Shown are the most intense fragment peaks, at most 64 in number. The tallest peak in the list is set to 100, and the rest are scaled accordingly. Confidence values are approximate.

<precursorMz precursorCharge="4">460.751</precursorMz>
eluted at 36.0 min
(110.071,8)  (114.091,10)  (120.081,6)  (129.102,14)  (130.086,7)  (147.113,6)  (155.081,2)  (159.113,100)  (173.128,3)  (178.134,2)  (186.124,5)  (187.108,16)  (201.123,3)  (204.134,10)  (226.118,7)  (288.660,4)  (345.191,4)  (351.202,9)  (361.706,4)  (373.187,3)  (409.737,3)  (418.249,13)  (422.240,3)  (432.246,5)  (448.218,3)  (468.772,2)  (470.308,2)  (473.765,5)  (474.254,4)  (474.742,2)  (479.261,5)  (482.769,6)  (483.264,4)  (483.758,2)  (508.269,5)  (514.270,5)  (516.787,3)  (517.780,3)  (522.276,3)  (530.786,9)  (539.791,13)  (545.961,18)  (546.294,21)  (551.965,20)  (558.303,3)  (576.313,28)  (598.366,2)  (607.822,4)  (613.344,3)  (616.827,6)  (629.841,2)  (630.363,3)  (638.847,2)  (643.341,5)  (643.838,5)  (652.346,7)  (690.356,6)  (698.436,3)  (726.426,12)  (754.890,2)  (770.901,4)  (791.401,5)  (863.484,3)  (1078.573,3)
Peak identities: a(2) 159.113, y(6) 576.313, b(15)³⁺ 546.294, y(15)³⁺ 551.965, b(2) 187.108, y(1)-H2O 129.102, y(2) 204.134, y(3) 351.202, immonium H 110.071, y(1)-NH3 130.086, int PGA 226.118, y(7) 690.356, y(1) 147.113, immonium F 120.081, y(2)-H2O 186.124, y(14)³⁺ 514.270, y(8) 791.401, y(5) 479.261, y(6)²⁺ 288.660, y(14)²⁺ 770.901, y(4) 422.240, int LS-CO 173.128, int PGAF 373.187, b(9)-NH3²⁺ 516.787, int LS 201.123, int PG 155.081, int LSIR 470.308
Putative IDs:
1) SVLSIRQQHTNPGAFGK | 0.99
PTMs: none; Elemental formula: C80H130N26O24; Calculated monoisotopic mass: 1838.9751 Da; Intensity explained: 62%; Backbone bonds with an ion: 10 of 16; Source protein: Nucleoside diphosphate-linked moiety X motif 6 (NUDT6, P53370); Measured neutral mass: 1838.975 Da; Order taken from the database: S1-V2, S4-H9

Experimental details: Source species: Homo sapiens. Protein cleavage by trypsin. Fragmentation type: HCD.